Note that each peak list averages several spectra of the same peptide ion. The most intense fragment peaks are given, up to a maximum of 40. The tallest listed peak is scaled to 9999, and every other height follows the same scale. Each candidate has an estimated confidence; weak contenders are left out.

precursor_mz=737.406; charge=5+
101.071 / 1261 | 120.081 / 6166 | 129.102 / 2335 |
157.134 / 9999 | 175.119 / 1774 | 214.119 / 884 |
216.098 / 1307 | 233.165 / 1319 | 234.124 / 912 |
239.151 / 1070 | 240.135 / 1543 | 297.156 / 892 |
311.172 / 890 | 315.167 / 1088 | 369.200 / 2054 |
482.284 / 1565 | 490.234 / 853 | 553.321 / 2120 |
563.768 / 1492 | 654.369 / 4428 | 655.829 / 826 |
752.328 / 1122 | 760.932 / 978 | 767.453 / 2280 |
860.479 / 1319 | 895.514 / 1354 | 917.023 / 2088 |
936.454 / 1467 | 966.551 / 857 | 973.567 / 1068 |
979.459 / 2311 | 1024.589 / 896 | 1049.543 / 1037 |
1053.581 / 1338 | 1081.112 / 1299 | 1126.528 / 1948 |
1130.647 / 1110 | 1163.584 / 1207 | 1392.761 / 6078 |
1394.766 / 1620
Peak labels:
| m/z | ion |
|---|---|
| 175.119 | y1 |
| 369.200 | y3 |
| 482.284 | y4 |
| 553.321 | y5 |
| 654.369 | y6 |
| 767.453 | y7 |
| 895.514 | y8 |
| 966.551 | y9 |
| 1053.581 | y10 |
| 1392.761 | y13 |
| 760.932 | y14++ |
| 860.479 | y16++ |
| 917.023 | y17++ |
| 973.567 | y18++ |
| 1081.112 | y20++ |
| 1130.647 | y21++ |
| 936.454 | b11 |
| 1049.543 | b12 |
| 1163.584 | b13 |
| 655.829 | b14++ |
| 1394.766 | b28++ |
| 157.134 | a2 |
| 214.119 | VN internal |
| 216.098 | NT internal |
| 297.156 | VNT-H2O internal |
| 315.167 | VNT internal |
| 101.071 | Q immonium |
| 120.081 | F immonium |
Peptide call: ALGAGAAHSEALNFIVNTILAQKPELSAQLTAIGHR (99%)
Protein match: Acetate kinase (ackA, P0A6A3)
Location: 56-91
Species: Escherichia coli

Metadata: Sample origin: Escherichia coli. Fragmentation technique: HCD.